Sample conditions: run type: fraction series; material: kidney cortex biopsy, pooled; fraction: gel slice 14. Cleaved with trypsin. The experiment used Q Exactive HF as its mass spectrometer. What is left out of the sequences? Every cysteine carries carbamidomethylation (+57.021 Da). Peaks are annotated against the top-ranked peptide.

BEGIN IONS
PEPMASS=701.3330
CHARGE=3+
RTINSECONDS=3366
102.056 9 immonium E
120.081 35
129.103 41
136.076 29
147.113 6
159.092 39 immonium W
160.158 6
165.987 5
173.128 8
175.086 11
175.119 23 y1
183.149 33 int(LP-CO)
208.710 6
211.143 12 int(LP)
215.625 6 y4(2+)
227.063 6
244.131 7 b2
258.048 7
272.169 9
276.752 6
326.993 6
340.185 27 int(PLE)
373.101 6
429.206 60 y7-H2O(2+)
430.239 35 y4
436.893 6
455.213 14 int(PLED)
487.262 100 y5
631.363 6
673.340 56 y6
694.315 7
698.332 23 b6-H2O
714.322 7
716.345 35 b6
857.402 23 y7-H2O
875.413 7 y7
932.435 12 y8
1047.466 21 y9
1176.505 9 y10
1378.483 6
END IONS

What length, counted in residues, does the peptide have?
18 residues.

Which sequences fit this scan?
DKEETLPLEDGW(ox)WGPGTR - probable

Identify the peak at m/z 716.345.
Ion: b6. m/z: 716.345. Corresponds to the first 6 residues (DKEETL), charge 1+.

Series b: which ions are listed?
b2 and b6.

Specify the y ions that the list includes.
y1, y4, y5, y6, y7, y8, y9 and y10.

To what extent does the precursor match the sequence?
theoretical_mz=701.3324; error=+0.9 ppm.